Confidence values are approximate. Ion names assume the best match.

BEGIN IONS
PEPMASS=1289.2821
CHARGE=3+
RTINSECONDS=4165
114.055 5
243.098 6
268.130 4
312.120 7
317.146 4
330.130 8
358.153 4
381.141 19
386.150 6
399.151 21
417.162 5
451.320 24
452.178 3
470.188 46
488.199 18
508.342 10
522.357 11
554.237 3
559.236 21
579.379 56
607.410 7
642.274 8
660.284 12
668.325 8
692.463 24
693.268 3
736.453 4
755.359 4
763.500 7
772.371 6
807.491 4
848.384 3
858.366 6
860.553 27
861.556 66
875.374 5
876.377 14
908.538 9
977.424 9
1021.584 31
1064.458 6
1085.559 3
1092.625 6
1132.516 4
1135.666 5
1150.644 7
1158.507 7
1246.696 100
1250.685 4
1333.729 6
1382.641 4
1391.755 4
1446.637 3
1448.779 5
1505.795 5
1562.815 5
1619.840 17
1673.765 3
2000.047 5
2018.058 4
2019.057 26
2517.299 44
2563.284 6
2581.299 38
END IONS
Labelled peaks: 451.32 [y1 +K(tmtpro)] | 522.36 [y2 +A] | 579.38 [y3 +G] | 692.46 [y4 +L] | 763.50 [y5 +A] | 860.55 [y6 +P] | 114.06 [b1 +(ac)-A] | 243.10 [b2 +E] | 330.13 [b3 +S] | 417.16 [b4 +S] | 488.20 [b5 +A] | 559.24 [b6 +A] | 660.28 [b7 +T] | 875.37 [b9 +QS] | 312.12 [b3-H2O] | 399.15 [b4-H2O] | 470.19 [b5-H2O] | 642.27 [b7-H2O] | 317.15 [internal-TQS] | 386.15 [internal-PGAC(cam)] | 554.24 [internal-PGAC(cam)PA]
Ranking:
* (ac)-AESSAATQSPSVSSSSSGAEPSTLGGGGGSPGAC(cam)PALGAK(tmtpro)	strong
Error: +0.0 ppm

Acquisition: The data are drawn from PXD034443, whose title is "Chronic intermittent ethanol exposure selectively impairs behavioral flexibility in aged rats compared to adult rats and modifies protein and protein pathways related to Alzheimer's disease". The specimen is from Rattus norvegicus. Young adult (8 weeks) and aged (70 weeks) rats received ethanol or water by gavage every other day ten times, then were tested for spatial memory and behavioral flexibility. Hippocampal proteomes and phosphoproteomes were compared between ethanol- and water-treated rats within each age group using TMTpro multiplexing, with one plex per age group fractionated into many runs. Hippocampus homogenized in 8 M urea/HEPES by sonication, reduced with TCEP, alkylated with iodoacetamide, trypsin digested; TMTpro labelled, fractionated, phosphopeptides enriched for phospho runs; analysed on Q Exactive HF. Experimental condition: material: hippocampus; time: aged (70 weeks old at start); tmt mix: ethanol gavage and water gavage rats; fraction: 14. Cleavage enzyme: trypsin. Source instrument: Q Exactive HF.